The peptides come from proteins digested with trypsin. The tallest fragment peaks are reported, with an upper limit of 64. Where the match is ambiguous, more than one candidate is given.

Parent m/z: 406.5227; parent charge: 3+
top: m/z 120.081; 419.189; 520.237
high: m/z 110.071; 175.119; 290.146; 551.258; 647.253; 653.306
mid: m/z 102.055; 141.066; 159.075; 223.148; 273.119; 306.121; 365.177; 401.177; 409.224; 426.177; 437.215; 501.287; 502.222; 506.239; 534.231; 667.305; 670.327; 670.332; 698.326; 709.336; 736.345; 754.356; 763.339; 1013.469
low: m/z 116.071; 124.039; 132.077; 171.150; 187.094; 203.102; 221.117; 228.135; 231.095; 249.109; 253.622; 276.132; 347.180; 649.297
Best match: GEHINFTEDR (secure)
Modified residues: none
Molecular formula: C51H76N16O19
Share of listed intensity explained: 73%
Bonds covered: 6 of 9
Observed mass: 1216.546 Da
Residues whose order the peaks leave open: G1-I4
What each peak is:
102.055: imm. E
110.071: imm. H
120.081: imm. F
159.075: a2+
175.119: y1+
203.102: internal TE-CO
228.135: internal IN
231.095: internal TE
273.119: y2-NH3+
276.132: b5++
290.146: y2+
306.121: b3-H2O+
401.177: y3-H2O+
419.189: y3+
437.215: b4+
502.222: y4-H2O+
520.237: y4+
534.231: b5-NH3+
551.258: b5+
649.297: y5-H2O+
667.305: y5+
670.332: a6+
698.326: b6+
763.339: y6-H2O+